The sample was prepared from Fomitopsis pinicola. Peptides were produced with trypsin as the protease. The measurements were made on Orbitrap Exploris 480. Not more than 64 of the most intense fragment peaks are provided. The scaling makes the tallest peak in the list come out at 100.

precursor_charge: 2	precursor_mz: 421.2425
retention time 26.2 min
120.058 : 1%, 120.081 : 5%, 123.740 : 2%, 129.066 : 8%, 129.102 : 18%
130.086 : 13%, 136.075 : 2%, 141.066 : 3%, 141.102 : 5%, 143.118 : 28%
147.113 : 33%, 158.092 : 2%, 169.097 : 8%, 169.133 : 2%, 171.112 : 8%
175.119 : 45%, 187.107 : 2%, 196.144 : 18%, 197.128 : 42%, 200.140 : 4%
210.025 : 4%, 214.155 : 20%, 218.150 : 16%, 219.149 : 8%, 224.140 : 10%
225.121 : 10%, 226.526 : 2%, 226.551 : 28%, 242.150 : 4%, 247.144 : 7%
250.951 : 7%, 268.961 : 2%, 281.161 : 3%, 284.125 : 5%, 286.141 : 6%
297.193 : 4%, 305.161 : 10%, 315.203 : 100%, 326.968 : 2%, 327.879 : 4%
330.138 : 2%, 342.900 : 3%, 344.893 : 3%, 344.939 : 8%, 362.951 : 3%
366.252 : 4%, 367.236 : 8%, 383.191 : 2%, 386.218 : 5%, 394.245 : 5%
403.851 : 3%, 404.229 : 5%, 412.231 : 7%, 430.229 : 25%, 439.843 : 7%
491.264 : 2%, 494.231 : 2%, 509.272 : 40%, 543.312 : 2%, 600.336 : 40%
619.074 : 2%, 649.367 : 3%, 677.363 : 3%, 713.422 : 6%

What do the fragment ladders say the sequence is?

From precursor m/z 421.2425 and charge 2+, the neutral mass comes to 840.470 Da.

y series, read from the C-terminus, starting from water plus a proton (19.018):
y1 147.113: +128.095 = K
y2 218.150: +71.037 = A
y3 315.203: +97.053 = P
y4 430.229: +115.026 = D
y5 543.312: +113.083 = L/I
y6 600.336: +57.024 = G
y7 713.422: +113.086 = L/I
How far from the last y ion to MH+? 128.06 = Q

The spectrum matches QLGIDPAK, whose calculated mass is 840.471 Da. Note that the steps do not separate L from I.

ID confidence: 99%
Interpreted peaks: 129.102 [y1-H2O], 130.086 [y1-NH3], 141.102 [int. PA-CO], 143.118 [int. LG-CO], 147.113 [y1], 169.097 [int. PA], 171.112 [int. LG], 200.140 [y2-H2O], 214.155 [a2], 218.150 [y2], 224.140 [b2-H2O], 225.121 [b2-NH3], 242.150 [b2], 281.161 [b3-H2O], 284.125 [int. DPA], 286.141 [int. GID], 297.193 [y3-H2O], 315.203 [y3], 383.191 [int. GIDP], 394.245 [b4-H2O], 430.229 [y4], 509.272 [b5-H2O], 543.312 [y5], 600.336 [y6], 677.363 [b7-H2O], 713.422 [y7]